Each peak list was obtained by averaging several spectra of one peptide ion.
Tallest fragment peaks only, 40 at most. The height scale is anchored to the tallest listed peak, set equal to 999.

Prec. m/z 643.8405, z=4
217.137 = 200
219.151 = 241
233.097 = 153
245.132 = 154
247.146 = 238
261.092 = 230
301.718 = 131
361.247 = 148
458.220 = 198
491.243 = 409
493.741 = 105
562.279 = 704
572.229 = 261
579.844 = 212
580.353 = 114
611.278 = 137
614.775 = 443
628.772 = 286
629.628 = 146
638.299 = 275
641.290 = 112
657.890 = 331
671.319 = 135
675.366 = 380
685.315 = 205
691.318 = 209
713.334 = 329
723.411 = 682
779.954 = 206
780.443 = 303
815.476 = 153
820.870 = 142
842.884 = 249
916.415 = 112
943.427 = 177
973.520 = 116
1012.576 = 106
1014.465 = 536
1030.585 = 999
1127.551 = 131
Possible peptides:
1. MELKDYYAIMGVKPTDDLKTIK, good, 90%
Modified residues: none
Elemental formula: C116H190N26O35S2
Share of listed intensity explained: 48%
Labelled peaks:
217.137 = 200 internal IM-CO
219.151 = 241 n/a
233.097 = 153 a2
245.132 = 154 internal IM
247.146 = 238 n/a
261.092 = 230 b2
301.718 = 131 y5^2
361.247 = 148 y3
458.220 = 198 n/a
491.243 = 409 n/a
493.741 = 105 n/a
562.279 = 704 n/a
572.229 = 261 n/a
579.844 = 212 y10^2
580.353 = 114 y10^2 iso1
611.278 = 137 n/a
614.775 = 443 n/a
628.772 = 286 n/a
629.628 = 146 n/a
638.299 = 275 n/a
641.290 = 112 n/a
657.890 = 331 y12^2
671.319 = 135 n/a
675.366 = 380 n/a
685.315 = 205 n/a
691.318 = 209 n/a
713.334 = 329 n/a
723.411 = 682 y13^2
779.954 = 206 y14^2
780.443 = 303 y14^2 iso1
815.476 = 153 y15^2
820.870 = 142 n/a
842.884 = 249 n/a
916.415 = 112 n/a
943.427 = 177 b7
973.520 = 116 n/a
1012.576 = 106 y9-H2O
1014.465 = 536 b8
1030.585 = 999 y9
1127.551 = 131 b9

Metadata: The origin of the sample is Escherichia coli. Fragmentation used: HCD.